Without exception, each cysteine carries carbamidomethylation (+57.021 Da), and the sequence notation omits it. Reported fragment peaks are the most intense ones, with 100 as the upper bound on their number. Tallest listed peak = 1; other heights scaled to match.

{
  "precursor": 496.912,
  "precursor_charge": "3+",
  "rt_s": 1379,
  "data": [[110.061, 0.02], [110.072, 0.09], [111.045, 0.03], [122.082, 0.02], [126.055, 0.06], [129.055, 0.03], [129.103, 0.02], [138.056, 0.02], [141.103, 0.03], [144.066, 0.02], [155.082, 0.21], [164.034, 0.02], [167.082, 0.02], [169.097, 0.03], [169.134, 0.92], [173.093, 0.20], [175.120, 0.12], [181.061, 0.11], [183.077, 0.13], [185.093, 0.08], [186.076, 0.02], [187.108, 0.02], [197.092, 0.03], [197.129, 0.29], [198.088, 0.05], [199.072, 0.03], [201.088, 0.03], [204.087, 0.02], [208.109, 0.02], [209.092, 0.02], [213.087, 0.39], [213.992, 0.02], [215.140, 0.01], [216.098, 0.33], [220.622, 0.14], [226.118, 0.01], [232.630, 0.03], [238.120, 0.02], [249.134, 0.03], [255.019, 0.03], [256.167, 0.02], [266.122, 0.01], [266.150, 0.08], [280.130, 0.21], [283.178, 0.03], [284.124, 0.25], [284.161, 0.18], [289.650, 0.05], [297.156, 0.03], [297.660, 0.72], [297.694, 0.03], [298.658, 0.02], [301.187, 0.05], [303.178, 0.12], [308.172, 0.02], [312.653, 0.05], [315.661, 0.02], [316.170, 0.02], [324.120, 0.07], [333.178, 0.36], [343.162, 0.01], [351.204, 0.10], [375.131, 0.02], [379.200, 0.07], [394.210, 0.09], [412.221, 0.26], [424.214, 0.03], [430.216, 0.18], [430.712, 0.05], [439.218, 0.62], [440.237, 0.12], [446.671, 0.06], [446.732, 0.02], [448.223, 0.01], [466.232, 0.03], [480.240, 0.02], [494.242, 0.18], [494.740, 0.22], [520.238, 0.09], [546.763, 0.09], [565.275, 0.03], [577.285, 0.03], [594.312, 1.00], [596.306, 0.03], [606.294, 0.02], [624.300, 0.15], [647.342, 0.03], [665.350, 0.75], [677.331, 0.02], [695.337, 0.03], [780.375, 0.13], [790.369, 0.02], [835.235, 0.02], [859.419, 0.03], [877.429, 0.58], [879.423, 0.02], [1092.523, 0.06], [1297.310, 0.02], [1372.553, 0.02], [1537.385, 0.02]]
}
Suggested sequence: Q(deam)APVSQPDAPGHQR
Confidence in the match: 99%
Alternative assignments: none close
PTMs: deamidation on Q1; Elemental formula: C62H97N21O22; Calculated monoisotopic mass: 1487.7117 Da; Bonds covered: 10 of 13; Protein: Vascular endothelial growth factor B (VEGFB, P49765); Protein's organism: Homo sapiens; Observed mass: 1487.714 Da; Order not shown by the fragments: Q1-A2, P3-V4, S5-Q6
Peak identities: {"y1": 175.120, "y2": 303.178, "y3": 440.237, "y3 2+": 220.622, "y4 2+": 249.134, "y5": 594.312, "y5 2+": 297.660, "y6": 665.350, "y6 2+": 333.178, "y7": 780.375, "y8": 877.429, "y8 2+": 439.218, "y10": 1092.523, "y10 2+": 546.763, "b2": 201.088, "y5-NH3": 577.285, "y8-H2O": 859.419, "y8-H2O 2+": 430.216, "y9-H2O 2+": 494.242, "y9-NH3 2+": 494.740, "b2-H2O": 183.077, "b3-H2O": 280.130, "b4-H2O": 379.200, "b5-H2O": 466.232, "a2": 173.093, "internal AP-CO": 141.103, "internal PG": 155.082, "internal AP": 169.097, "internal PV-CO": 169.134, "internal PD-CO": 185.093, "internal VS": 187.108, "internal PV": 197.129, "internal SQ-H2O": 198.088, "internal PD": 213.087, "internal SQ": 216.098, "internal QP": 226.118, "internal PVS-H2O": 266.150, "internal PDA": 284.124, "internal PVS": 284.161, "internal PVSQ": 412.221, "internal PVSQPD": 624.300, "imm. H": 110.072}

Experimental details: The material is from Homo sapiens. The peptide ions were fragmented by HCD.